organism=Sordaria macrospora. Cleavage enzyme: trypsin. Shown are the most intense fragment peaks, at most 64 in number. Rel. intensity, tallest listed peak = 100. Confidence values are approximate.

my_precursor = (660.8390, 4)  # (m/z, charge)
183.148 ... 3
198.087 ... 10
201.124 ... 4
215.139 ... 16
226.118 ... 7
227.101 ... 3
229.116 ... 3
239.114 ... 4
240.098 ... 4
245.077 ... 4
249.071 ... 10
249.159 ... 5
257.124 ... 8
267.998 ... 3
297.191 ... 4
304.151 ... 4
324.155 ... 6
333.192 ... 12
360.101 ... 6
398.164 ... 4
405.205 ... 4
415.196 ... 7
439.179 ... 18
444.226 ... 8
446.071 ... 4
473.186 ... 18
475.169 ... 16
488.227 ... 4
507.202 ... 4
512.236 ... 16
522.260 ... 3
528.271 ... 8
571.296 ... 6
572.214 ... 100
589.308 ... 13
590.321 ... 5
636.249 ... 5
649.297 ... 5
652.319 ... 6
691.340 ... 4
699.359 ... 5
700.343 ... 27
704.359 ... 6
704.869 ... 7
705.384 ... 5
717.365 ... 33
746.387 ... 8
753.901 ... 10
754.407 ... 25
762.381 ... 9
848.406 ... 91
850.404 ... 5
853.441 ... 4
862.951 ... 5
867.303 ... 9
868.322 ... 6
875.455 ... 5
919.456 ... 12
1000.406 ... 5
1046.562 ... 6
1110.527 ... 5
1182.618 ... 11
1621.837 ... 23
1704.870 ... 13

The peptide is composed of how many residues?
The peptide has 24 residues.

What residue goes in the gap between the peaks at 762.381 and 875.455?
The gap comes to 113.074. The residue that fits is leucine or isoleucine (L/I), residue mass 113.084.

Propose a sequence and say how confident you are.
NGDKIYAIAVHPGAVNTAMQQQWK
Confidence: confident

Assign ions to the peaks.
226.12 is int PGA, 333.19 is y2, 398.16 is b4-NH3, 415.20 is b4, 444.23 is y3-NH3, 528.27 is b5, 571.30 is y4-H2O, 589.31 is y4, 691.34 is b6, 700.34 is y5-NH3, 704.36 is b14(2+), 717.37 is y5, 753.90 is b15(2+), 762.38 is b7, 848.41 is y6, 875.46 is b8, 919.46 is y7, 1182.62 is b11, 1704.87 is b17-NH3

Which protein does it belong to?
Uncharacterized protein (SMACR_03183, A0A8S8ZYU0), residues 217 to 240.

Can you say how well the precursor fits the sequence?
Error -0.4 ppm vs. calculated m/z 660.8392.

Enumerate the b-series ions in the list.
b4, b5, b6, b7, b8, b11, b14 and b15.

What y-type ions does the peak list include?
y2, y4, y5, y6 and y7.